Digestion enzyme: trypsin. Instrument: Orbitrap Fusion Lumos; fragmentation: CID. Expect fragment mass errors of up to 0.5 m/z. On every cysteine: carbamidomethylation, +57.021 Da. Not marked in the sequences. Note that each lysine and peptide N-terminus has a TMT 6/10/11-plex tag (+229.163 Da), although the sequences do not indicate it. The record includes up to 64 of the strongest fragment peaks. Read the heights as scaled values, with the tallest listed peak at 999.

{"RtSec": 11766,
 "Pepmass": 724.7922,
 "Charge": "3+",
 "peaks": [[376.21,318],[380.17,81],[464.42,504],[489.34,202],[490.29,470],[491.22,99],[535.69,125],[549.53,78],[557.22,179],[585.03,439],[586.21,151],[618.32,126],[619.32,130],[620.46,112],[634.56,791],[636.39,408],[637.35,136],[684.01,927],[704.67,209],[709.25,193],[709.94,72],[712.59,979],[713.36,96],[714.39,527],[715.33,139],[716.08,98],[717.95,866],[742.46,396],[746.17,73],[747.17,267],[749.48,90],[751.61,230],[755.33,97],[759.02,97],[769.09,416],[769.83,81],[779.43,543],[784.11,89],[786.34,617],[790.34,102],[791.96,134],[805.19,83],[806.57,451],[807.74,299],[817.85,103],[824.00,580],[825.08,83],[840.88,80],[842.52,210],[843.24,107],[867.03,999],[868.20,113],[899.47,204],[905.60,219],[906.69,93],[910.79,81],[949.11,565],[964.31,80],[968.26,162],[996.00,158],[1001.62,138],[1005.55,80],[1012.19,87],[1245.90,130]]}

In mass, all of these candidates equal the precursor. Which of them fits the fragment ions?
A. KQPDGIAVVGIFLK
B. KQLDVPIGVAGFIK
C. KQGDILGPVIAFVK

A fits best. Matching b and y ions: 17 for A, 8 for B and 9 for C.

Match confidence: very high
What each peak is: 376.21 -> y1 | 489.34 -> y2 | 636.39 -> y3 | 749.48 -> y4 | 806.57 -> y5 | 905.60 -> y6 | 1245.90 -> y10 | 464.42 -> b4 2+ | 549.53 -> b6 2+ | 585.03 -> b7 2+ | 634.56 -> b8 2+ | 684.01 -> b9 2+ | 712.59 -> b10 2+ | 769.09 -> b11 2+ | 842.52 -> b12 2+ | 618.32 -> y3-H2O | 619.32 -> y3-NH3 | 899.47 -> b13 2+ or a4 | 637.35 -> y3 isotope | 807.74 -> y5 isotope | 906.69 -> y6 isotope